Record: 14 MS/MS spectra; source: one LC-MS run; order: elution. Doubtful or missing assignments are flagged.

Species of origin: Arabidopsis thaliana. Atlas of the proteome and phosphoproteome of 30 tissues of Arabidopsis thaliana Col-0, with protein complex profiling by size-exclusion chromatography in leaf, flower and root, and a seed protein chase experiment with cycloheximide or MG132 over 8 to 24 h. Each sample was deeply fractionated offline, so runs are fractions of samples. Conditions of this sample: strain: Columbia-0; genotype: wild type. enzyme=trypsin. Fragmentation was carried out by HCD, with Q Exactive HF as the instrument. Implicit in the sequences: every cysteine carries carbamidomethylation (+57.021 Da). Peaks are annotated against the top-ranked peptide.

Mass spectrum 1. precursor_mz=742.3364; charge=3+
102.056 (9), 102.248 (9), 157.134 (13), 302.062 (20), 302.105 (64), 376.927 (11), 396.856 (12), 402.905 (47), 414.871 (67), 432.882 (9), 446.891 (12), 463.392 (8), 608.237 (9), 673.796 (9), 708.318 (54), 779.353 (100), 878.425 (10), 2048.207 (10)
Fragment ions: y7 (708.318), y8 (779.353), y9 (878.425), b12 2+ (673.796), a2 (157.134), E immonium (102.056)
ID: LADNKEEESSENVAGNSSSEK selected as M+1 (prob. 0.60) / none of these (prob. 0.40)

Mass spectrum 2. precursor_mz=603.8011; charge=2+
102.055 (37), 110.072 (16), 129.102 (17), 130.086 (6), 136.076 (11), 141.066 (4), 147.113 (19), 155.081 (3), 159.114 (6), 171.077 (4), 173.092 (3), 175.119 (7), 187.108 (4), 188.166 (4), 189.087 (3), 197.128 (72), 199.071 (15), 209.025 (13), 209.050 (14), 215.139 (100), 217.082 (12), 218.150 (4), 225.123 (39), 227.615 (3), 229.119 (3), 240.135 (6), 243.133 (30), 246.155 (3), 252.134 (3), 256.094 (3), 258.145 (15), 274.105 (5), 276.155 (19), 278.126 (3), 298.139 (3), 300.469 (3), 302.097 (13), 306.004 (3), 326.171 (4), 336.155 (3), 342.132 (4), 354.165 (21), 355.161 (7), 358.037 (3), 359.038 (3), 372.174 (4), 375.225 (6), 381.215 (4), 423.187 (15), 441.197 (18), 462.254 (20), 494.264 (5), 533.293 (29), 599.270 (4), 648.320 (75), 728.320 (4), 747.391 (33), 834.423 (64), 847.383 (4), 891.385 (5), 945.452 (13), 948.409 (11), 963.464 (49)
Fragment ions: y1 (147.113), y2 (276.155), y3 (375.225), y4 (462.254), y5 (533.293), y6 (648.320), y7 (747.391), y8 (834.423), y9 (963.464), b2 (243.133), b3 (372.174), y1-H2O (129.102), y1-NH3 (130.086), y2-H2O (258.145), y9-H2O (945.452), b2-H2O (225.123), b3-H2O (354.165), b4-H2O (441.197), a1 (102.055), a2 (215.139), int. SV-CO (159.114), int. SV (187.108), int. ES-CO (189.087), int. ES-H2O (199.071), int. ES (217.082), int. VE (229.119), int. DAS-H2O (256.094), int. DAS (274.105)
ID: ELESVDASVEK selected as M+1 (prob. 0.99)

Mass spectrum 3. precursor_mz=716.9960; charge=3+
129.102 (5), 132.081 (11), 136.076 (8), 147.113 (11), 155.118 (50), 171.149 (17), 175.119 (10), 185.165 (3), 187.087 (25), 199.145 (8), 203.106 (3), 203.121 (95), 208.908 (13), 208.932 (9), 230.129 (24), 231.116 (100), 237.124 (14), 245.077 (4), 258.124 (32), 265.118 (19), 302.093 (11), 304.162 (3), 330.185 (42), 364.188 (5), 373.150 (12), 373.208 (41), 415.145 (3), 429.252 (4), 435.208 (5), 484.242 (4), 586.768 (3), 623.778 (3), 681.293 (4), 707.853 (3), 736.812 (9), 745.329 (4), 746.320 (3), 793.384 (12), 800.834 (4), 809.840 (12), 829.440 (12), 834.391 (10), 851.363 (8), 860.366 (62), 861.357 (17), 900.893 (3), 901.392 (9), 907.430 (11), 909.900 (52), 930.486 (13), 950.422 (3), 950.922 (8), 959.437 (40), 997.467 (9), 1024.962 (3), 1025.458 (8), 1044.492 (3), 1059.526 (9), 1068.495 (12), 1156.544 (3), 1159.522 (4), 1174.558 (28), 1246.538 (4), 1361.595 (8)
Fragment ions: y1 (175.119), y2 (304.162), y3 (435.208), y7 (793.384), y8 (907.430), y9 (1044.492), y10 (1159.522), y11 (1246.538), y11 2+ (623.778), y12 2+ (681.293), y13 2+ (745.329), y14 2+ (809.840), y15 2+ (860.366), y16 2+ (909.900), y17 2+ (959.437), y18 2+ (1024.962), b2 (231.116), b3 (330.185), b4 (429.252), y13-NH3 2+ (736.812), y15-H2O 2+ (851.363), y16-H2O 2+ (900.893), y16-NH3 2+ (901.392), y17-H2O 2+ (950.422), y17-NH3 2+ (950.922), a2 (203.121), int. VV-CO (171.149), int. VV (199.145), y18 2+ iso1 (1025.458)
ID: VMVVTEQDSDHNGSTLMER selected as M+1 (prob. 0.99)

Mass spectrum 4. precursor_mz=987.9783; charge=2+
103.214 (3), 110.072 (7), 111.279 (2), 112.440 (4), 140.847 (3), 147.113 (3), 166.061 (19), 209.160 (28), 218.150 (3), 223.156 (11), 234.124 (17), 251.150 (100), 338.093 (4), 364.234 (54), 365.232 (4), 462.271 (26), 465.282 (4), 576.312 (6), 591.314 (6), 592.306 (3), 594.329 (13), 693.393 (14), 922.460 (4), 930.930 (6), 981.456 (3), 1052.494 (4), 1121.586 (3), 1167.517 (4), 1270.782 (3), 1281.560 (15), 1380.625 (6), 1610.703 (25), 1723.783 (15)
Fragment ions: y1 (147.113), y2 (218.150), y4 (462.271), y5 (591.314), y9 (981.456), y10 (1052.494), y11 (1167.517), y12 (1281.560), y13 (1380.625), y17 2+ (930.930), b2 (251.150), b3 (364.234), b4 (465.282), b5 (594.329), b6 (693.393), b8 (922.460), b5-H2O (576.312), a2 (223.156), H immonium (110.072)
ID: IHITEVNDASTSDEPFAK selected as M+1 (prob. 0.99)

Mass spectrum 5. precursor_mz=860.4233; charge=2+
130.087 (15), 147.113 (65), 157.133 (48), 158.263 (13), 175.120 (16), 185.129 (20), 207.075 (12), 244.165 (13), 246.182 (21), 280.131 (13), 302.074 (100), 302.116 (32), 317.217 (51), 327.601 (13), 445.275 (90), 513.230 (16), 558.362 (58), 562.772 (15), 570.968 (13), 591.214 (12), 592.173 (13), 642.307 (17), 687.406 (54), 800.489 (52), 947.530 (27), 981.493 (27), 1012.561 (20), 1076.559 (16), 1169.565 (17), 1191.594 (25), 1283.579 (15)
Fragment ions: y1 (147.113), y2 (246.182), y3 (317.217), y5 (445.275), y6 (558.362), y7 (687.406), y8 (800.489), y9 (947.530), y10 (1076.559), y11 (1191.594), b2 (185.129), y1-NH3 (130.087), a2 (157.133)
ID: IADNNDEM(+15.99)IELGAAVK selected as M+1 (prob. 0.98)

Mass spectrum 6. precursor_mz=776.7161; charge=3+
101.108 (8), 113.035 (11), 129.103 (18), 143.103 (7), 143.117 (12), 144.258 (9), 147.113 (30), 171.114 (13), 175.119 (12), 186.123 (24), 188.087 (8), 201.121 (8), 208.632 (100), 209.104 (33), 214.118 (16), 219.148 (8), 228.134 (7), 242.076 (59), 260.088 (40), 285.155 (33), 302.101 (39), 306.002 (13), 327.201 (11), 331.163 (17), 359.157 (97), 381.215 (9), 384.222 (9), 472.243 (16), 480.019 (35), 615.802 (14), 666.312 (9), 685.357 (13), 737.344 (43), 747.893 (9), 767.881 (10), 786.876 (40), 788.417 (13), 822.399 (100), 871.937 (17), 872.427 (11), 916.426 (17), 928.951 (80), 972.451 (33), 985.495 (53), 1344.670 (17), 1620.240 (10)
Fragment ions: y1 (175.119), y7 (916.426), y10 2+ (615.802), y13 2+ (737.344), y14 2+ (786.876), y15 2+ (822.399), y16 2+ (871.937), y17 2+ (928.951), y18 2+ (985.495), b2 (260.088), b3 (359.157), b4 (472.243), b6 (685.357), b2-H2O (242.076), a3 (331.163), int. VA-CO (143.117), int. VA (171.114), int. NV-CO (186.123), int. NV (214.118), int. LN (228.134), int. NVA (285.155), int. DGE (302.101), int. VLN (327.201), int. NVAV (384.222), K immonium (101.108)
ID: (+43.01)-SEVLNVAVGADGEKPKEEEER (prob. 0.85) / none of these (prob. 0.15)

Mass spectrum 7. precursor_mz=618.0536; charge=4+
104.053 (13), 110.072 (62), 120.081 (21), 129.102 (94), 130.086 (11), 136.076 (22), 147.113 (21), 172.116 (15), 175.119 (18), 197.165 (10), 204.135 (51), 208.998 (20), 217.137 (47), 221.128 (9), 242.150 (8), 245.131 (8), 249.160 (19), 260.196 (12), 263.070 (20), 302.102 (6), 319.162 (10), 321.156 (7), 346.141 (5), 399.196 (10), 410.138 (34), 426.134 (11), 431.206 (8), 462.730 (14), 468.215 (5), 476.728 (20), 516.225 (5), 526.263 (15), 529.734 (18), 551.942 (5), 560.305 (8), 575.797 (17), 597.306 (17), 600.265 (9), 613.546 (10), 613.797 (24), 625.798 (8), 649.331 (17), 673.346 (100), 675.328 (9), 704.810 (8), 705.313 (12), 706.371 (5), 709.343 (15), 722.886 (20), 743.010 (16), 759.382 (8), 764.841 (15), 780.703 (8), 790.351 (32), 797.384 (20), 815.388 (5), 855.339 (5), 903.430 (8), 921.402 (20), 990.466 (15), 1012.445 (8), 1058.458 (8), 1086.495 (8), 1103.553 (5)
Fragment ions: y1 (147.113), y2 (204.135), y3 (319.162), y5 (560.305), y6 (675.328), y8 (921.402), y9 (1058.458), y9 2+ (529.734), y12 2+ (709.343), y14 3+ (551.942), y20 3+ (743.010), y21 3+ (780.703), b8 (815.388), b9 2+ (476.728), b10 2+ (526.263), b11 2+ (575.797), b12 2+ (649.331), y1-H2O (129.102), y1-NH3 (130.086), b8-H2O (797.384), b8-H2O 2+ (399.196), b9-NH3 2+ (468.215), prec-NH3 4+ (613.546), int. QL (242.150), M immonium (104.053), H immonium (110.072), F immonium (120.081), prec-NH3 4+ iso1 (613.797)
ID: KLADESGNHVVFIHMDDQLDGK selected as M+1 (prob. 0.99)

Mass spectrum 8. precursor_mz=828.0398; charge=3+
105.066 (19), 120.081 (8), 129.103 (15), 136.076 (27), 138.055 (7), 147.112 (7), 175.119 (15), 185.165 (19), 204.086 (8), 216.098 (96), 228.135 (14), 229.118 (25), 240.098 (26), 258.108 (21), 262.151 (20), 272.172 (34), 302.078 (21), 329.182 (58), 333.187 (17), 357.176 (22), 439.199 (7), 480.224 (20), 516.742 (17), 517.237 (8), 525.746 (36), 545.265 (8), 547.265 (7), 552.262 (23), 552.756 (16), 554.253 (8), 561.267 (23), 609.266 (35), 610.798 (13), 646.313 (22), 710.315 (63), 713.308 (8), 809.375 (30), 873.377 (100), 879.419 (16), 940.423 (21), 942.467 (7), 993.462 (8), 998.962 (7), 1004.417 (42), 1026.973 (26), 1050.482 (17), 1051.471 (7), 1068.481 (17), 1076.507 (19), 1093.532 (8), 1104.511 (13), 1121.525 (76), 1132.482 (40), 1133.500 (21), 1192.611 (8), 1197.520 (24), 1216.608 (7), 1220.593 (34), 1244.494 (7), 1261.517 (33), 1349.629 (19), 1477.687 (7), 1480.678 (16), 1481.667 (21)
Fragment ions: y1 (175.119), y2 (262.151), y3 (333.187), y4 (480.224), y5 (609.266), y6 (710.315), y7 (873.377), y8 (1004.417), y9 (1132.482), y10 (1261.517), b7 (879.419), b8 (993.462), b9 (1050.482), b9 2+ (525.746), b10 (1121.525), b10 2+ (561.267), b11 (1220.593), b11 2+ (610.798), b12 (1349.629), b13 (1477.687), y5-CH4SO (545.265), y6-CH4SO (646.313), y7-CH4SO (809.375), y8-CH4SO (940.423), y9-CH4SO (1068.481), y10-CH4SO (1197.520), y10-NH3 (1244.494), b9-H2O 2+ (516.742), b9-NH3 2+ (517.237), b10-H2O 2+ (552.262), b10-NH3 2+ (552.756), a10 (1093.532), int. LN (228.135), int. VE (229.118), int. EQ-H2O (240.098), int. EQ (258.108), int. TLN (329.182), int. VEQ (357.176), Y immonium (136.076)
ID: EYRDTTLNGAVEQMYTEM(+15.99)ASR selected as M+1 (prob. 0.99)

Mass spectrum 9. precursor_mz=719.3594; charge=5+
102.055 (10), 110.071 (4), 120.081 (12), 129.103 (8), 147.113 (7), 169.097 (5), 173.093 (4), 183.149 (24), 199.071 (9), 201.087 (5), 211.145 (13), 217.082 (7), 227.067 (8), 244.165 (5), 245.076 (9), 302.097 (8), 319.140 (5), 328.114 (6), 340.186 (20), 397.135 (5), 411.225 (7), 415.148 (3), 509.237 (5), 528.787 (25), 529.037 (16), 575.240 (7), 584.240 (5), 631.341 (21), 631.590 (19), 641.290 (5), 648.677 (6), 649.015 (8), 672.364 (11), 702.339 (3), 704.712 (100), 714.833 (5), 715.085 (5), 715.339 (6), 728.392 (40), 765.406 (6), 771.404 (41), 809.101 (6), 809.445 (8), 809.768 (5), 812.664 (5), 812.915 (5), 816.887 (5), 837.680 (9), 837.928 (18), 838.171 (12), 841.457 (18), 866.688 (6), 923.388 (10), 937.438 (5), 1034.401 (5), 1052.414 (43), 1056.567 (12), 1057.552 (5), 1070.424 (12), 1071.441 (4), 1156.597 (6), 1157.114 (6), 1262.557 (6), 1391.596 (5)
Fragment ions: y1 (147.113), y18 3+ (648.677), y19 3+ (672.364), y20 2+ (1056.567), y20 3+ (704.712), y21 3+ (728.392), y22 2+ (1156.597), y22 3+ (771.404), y23 3+ (809.101), y24 3+ (841.457), b2 (245.076), b9 (1070.424), b10 2+ (584.240), y1-H2O (129.103), y3-H2O 2+ (173.093), b2-H2O (227.067), b3-H2O (328.114), b4-H2O (415.148), b8-H2O (923.388), b9-H2O (1052.414), b10-H2O 2+ (575.240), b11-H2O (1262.557), b12-H2O (1391.596), a1 (102.055), a2 (217.082), int. AP (169.097), int. PI-CO (183.149), int. EA (201.087), int. PI (211.145), int. LEP (340.186), int. PIEA (411.225), int. EEHL (509.237), H immonium (110.071), F immonium (120.081), y18 3+ iso1 (649.015)
ID: EDTSEEHLEPIEAPASVFAARPLRPPSTNSSEK selected as M+1 (prob. 0.90)

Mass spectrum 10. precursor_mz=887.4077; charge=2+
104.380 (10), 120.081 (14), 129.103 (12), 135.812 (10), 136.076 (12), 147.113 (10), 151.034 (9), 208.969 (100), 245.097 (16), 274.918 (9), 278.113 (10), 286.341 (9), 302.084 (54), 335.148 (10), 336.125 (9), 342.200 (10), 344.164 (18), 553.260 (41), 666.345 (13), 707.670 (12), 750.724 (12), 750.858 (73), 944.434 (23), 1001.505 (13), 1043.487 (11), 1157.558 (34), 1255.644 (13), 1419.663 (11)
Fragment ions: y1 (147.113), y4 (553.260), y5 (666.345), y7 (944.434), y8 (1043.487), y9 (1157.558), y12 2+ (750.858), y1-H2O (129.103), int. PM(+15.99)V (344.164), Y immonium (136.076)
ID: GDTPM(+15.99)VNVYDISTW(+31.99)K (prob. 0.85) / none of these (prob. 0.15)

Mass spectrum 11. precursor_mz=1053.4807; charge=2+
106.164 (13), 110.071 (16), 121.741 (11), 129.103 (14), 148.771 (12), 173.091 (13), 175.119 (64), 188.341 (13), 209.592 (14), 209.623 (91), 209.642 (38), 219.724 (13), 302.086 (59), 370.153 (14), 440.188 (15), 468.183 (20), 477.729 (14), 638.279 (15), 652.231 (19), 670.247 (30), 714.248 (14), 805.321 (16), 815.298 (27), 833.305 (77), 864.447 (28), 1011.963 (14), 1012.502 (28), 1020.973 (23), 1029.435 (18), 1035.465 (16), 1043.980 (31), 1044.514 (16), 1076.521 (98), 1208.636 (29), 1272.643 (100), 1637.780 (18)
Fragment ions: y1 (175.119), y5 (638.279), y7 (864.447), y9 (1076.521), y11 (1272.643), y14 (1637.780), b4 (468.183), b6 (670.247), b7 (833.305), b9 (1029.435), b6-H2O (652.231), b7-H2O (815.298), a4 (440.188), prec-CH4SO 2+ (1020.973), prec-H2O 2+ (1043.980), H immonium (110.071)
ID: ENSHSDYPVPDLLQM(+15.99)MGR selected as M+1 (prob. 0.55) / ENSHSDYPVPDLLQMM(+15.99)GR selected as M+1 (prob. 0.35)
The peaks do not settle the modification site.

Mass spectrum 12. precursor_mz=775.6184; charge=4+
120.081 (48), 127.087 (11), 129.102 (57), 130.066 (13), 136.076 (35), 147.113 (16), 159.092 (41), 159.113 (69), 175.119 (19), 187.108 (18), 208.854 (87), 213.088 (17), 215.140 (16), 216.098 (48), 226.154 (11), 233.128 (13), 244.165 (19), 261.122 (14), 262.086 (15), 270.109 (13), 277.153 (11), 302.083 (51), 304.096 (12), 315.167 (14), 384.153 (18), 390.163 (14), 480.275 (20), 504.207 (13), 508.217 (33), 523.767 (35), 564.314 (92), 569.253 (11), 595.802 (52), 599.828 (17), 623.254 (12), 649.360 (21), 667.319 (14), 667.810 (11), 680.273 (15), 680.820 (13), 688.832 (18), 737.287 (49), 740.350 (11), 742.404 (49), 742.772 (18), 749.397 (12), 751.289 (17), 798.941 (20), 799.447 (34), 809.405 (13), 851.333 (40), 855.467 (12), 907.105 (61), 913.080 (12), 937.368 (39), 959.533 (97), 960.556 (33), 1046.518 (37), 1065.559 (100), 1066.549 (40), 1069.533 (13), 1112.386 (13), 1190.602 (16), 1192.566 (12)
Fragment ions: y1 (175.119), y4 (508.217), y5 (623.254), y6 (680.273), y7 (737.287), y8 (851.333), y13 2+ (751.289), b11 2+ (599.828), b12 2+ (649.360), b13 2+ (742.404), b14 2+ (798.941), y13-NH3 2+ (742.772), int. GDM (304.096), int. PYE (390.163), int. PYEN (504.207), Y immonium (136.076), W immonium (159.092), b14 2+ iso1 (799.447)
ID: KALDVMKPTDVVWLPYENM(+15.99)NGGDMSDR selected as M+2 (prob. 0.85) / none of these (prob. 0.15)

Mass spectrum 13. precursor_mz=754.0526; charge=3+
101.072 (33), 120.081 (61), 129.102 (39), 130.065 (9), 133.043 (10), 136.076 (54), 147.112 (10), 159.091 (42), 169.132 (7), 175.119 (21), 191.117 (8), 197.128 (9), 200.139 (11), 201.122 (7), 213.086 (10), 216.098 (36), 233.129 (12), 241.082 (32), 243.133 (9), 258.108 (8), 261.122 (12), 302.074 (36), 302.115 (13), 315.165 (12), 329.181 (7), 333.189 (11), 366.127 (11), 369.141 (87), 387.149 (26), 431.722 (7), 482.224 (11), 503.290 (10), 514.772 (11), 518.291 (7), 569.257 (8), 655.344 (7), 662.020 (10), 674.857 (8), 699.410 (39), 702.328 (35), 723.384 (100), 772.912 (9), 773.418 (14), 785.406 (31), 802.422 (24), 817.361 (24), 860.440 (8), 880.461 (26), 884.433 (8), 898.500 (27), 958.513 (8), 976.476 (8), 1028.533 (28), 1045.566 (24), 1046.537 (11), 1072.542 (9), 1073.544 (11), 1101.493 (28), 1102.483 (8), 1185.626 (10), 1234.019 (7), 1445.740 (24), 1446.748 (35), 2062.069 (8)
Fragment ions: y1 (175.119), y4 (518.291), y5 (655.344), y6 (802.422), y8 (958.513), y9 (1072.542), y10 (1185.626), y11 2+ (674.857), y12 (1445.740), y12 2+ (723.384), y13 2+ (772.912), y15 2+ (880.461), b3 (387.149), y6-NH3 (785.406), b2-H2O (241.082), b3-H2O (369.141), b4-H2O (482.224), b5-H2O (569.257), int. VP-CO (169.132), int. VP (197.128), int. LS (201.122), int. SQ (216.098), int. PY-CO (233.129), int. EQ (258.108), int. PY (261.122), int. SQV (315.165), int. QLS (329.181), Q immonium (101.072), F immonium (120.081), Y immonium (136.076), y13 2+ iso1 (773.418), y9 iso1 (1073.544), y12 iso1 (1446.748)
ID: EEQLSQVPYLNGVFHETLR selected as M+1 (prob. 0.99)

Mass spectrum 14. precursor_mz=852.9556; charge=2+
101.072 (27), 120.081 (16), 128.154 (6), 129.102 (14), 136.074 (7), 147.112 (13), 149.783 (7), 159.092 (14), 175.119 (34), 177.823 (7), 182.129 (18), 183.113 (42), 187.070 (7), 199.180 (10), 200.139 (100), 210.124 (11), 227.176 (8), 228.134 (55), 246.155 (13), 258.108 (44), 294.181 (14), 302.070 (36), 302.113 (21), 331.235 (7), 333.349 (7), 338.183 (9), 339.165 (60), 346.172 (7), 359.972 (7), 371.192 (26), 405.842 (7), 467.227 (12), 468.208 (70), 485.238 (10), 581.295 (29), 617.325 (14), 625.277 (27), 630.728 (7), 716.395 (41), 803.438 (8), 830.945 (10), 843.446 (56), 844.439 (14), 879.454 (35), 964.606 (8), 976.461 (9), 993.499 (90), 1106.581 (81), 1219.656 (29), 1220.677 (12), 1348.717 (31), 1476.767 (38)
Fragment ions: y1 (175.119), y2 (246.155), y5 (617.325), y6 (716.395), y7 (879.454), y8 (993.499), y9 (1106.581), y10 (1219.656), y11 (1348.717), y12 (1476.767), b2 (228.134), b4 (485.238), y8-NH3 (976.461), b2-H2O (210.124), b3-H2O (338.183), b3-NH3 (339.165), b4-H2O (467.227), b4-NH3 (468.208), b5-NH3 (581.295), a1 (101.072), a2 (200.139), prec-H2O 2+ (843.446), int. LL-CO (199.180), int. LL (227.176), int. QE (258.108), int. QEL (371.192), Y immonium (136.074)
ID: QVQELLNYVEEIAR selected as M+1 (prob. 0.99)